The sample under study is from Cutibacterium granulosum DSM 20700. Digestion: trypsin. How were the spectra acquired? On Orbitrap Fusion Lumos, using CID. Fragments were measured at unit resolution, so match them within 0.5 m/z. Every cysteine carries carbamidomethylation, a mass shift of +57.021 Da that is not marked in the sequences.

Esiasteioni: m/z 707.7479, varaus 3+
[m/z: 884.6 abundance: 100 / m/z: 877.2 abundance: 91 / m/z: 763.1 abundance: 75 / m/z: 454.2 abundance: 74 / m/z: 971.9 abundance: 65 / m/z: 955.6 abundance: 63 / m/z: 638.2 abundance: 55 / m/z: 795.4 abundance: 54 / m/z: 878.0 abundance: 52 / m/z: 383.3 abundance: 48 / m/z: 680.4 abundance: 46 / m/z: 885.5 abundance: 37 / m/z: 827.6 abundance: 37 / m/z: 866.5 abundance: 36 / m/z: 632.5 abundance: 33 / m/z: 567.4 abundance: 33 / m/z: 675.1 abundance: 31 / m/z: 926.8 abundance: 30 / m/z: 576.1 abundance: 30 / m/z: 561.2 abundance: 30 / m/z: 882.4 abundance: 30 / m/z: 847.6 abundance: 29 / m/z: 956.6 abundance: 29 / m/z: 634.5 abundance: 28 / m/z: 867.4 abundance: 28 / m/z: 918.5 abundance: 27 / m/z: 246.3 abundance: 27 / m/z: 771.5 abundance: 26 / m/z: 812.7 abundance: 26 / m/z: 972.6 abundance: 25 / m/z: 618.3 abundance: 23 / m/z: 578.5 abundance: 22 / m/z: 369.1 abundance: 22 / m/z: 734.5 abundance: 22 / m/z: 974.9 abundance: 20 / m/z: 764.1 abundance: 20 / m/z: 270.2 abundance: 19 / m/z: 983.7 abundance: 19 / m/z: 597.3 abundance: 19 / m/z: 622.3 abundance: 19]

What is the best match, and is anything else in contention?
1) VGLVEVHLFRPFPAAEIVK | 99%

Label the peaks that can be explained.
y2+ 246.3
b3+ 270.2
b4+ 369.1
b10++ 576.1
b6+ 597.3
y16+++ 618.3
y11++ 638.2
y18+++ 675.1
b7+ 734.5
y13++ 763.1
y14++ 812.7
b8+ 847.6
y15++ 877.2
b16++ 882.4
y16++ 926.8

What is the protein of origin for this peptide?
Pyruvate-flavodoxin oxidoreductase (L860_08700, A0A9X5R0A4), residues 297 to 315 (shared; other genes: 1).